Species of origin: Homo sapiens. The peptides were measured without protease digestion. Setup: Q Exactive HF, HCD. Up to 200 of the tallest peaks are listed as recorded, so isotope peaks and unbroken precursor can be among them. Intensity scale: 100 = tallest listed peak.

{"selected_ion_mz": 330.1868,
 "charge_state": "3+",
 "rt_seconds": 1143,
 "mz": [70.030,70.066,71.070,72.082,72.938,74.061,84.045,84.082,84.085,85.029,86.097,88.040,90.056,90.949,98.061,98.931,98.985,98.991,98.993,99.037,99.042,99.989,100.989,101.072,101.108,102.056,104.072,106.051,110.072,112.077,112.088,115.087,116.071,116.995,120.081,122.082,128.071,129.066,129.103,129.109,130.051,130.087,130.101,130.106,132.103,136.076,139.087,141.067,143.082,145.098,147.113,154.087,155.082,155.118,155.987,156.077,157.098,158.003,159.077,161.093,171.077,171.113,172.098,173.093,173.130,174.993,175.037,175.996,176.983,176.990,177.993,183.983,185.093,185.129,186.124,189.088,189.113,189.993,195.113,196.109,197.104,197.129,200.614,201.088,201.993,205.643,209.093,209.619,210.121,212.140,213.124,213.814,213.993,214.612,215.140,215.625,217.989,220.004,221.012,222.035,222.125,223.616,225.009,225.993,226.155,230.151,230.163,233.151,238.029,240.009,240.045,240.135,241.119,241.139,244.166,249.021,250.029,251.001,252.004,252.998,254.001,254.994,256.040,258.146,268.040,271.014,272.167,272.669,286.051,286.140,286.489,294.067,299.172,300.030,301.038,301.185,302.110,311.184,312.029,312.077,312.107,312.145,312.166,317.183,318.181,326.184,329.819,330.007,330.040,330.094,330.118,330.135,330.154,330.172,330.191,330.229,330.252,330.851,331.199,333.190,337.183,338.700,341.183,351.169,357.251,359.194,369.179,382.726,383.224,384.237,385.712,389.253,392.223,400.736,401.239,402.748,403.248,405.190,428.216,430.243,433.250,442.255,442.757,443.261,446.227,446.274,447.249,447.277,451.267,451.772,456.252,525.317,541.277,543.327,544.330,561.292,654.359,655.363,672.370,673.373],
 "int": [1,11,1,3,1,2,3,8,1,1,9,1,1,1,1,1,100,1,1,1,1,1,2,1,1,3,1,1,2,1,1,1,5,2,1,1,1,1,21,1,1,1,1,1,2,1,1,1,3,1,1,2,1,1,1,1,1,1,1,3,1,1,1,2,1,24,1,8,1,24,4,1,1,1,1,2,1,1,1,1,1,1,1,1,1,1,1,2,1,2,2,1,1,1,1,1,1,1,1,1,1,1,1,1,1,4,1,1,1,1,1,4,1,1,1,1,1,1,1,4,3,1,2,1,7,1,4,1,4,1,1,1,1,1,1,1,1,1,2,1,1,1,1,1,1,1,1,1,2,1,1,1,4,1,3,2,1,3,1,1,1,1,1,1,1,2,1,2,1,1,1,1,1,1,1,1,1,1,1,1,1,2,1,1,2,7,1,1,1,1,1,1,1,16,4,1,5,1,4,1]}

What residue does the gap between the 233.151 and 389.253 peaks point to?
The match is arginine (R): gap 156.102, residue mass 156.101.

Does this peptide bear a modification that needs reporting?
No reportable modification.

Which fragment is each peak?
70.066 is P immonium, 71.070 is P immonium isotope, 74.061 is T immonium, 84.045 is E-H2O immonium, 84.082 is K-NH3 immonium, 86.097 is L/I immonium, 101.108 is K immonium, 102.056 is E immonium, 112.088 is R-NH3 immonium, 132.103 is y1, 161.093 is a2, 171.077 is b2-H2O, 186.124 is y3-H2O++, 189.088 is b2, 214.612 is b4-H2O++, 215.140 is y2-H2O, 223.616 is b4++, 233.151 is y2, 272.167 is y5++, 272.669 is y5++ isotope, 299.172 is b3-H2O, 311.184 is internal-PGR, 317.183 is b3, 341.183 is internal-TKE-H2O, 359.194 is internal-TKE, 389.253 is y3, 392.223 is y7-NH3++, 400.736 is y7++, 401.239 is y7++ isotope, 428.216 is b4-H2O, 442.255 is y8-H2O++, 442.757 is y8-H2O++ isotope, 443.261 is y8-H2O++ 2nd isotope, 446.227 is b4, 446.274 is y4, 447.277 is y4 isotope, 525.317 is y5-H2O, 543.327 is y5, 544.330 is y5 isotope, 654.359 is y6-H2O, 655.363 is y6-H2O isotope, 672.370 is y6, 673.373 is y6 isotope

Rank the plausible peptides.
STKEPGRTL - 99%

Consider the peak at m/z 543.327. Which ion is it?
For m/z 543.327, the assignment is y5: the last 5 residues (PGRTL), charge 1+.

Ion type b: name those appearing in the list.
b2, b3 and b4.

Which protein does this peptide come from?
Ataxin-2-like protein (ATXN2L, Q8WWM7), residues 510 to 518.